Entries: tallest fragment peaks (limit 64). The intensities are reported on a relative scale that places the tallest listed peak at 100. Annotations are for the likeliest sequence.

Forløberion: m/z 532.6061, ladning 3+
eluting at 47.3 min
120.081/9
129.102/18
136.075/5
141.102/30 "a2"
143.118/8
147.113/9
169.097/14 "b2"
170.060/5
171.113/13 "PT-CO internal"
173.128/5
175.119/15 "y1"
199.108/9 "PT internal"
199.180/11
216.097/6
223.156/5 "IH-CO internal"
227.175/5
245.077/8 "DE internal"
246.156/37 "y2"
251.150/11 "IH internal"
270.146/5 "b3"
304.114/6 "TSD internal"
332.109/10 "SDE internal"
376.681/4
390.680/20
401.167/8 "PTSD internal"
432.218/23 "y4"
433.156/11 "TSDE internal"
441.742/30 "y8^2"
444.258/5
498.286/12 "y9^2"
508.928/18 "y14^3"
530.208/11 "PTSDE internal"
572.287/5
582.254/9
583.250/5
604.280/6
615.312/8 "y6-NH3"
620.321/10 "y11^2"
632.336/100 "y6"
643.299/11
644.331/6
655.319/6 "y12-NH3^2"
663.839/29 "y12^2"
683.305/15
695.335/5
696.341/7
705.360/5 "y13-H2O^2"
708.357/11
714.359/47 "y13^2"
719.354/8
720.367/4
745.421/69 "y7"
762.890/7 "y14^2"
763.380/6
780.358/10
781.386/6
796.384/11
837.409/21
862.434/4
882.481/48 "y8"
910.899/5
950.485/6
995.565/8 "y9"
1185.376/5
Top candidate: APTSDEIHITVGEAR, very strong, 99%
PTMs: none | Molecular formula: C67H110N20O25 | Calculated monoisotopic mass: 1594.7951 Da | Bond coverage: 11 of 14 | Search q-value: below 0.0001 | Organism: Mus musculus

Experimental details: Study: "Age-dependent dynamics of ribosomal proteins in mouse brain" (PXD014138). The sample material stems from Mus musculus. The sample: strain: CD-1 IGS. Enzyme used for proteolysis: trypsin. For these measurements the instrument was Orbitrap Fusion.